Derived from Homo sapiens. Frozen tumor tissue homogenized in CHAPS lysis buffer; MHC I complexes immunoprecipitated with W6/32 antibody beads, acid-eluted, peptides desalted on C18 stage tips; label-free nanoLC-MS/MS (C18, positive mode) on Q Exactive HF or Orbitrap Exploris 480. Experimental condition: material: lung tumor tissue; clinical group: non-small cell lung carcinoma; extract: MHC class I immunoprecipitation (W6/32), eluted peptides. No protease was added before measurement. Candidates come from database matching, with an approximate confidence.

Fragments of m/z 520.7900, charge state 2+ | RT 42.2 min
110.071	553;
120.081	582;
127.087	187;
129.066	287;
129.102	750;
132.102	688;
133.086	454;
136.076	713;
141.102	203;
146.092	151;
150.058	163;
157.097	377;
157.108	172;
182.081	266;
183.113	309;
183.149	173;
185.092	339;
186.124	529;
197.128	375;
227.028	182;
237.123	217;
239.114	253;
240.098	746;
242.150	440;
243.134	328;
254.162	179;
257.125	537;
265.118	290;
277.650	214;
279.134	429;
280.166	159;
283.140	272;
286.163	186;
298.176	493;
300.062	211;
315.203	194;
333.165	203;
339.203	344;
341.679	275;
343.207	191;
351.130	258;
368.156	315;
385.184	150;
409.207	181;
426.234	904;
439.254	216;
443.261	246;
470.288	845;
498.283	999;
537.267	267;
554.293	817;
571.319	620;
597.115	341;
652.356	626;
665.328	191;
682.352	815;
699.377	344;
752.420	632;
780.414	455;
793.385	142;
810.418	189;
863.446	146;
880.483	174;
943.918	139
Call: SPLQQQQVL
Confidence in the match: 99%
Modified residues: none
Theoretical neutral mass: 1039.5662 Da
Error: -0.7 ppm
Intensity explained: 26%
Backbone bonds with an ion: 7 of 8
Source protein: Histone acetyltransferase p300 (EP300, Q09472)
Position in protein: 2063-2071
Taxon: Homo sapiens
Measured neutral mass: 1039.565 Da
Peak labels: y1 (132.10), b2 (185.09), b3 (298.18), b4 (426.23), b5 (554.29), b6 (682.35), b7 (810.42), b3-H2O (280.17), b4-NH3 (409.21), b5-NH3 (537.27), b6-NH3 (665.33), b7-NH3 (793.39), a2 (157.10), internal PLQ (339.20), internal QQQ (385.18)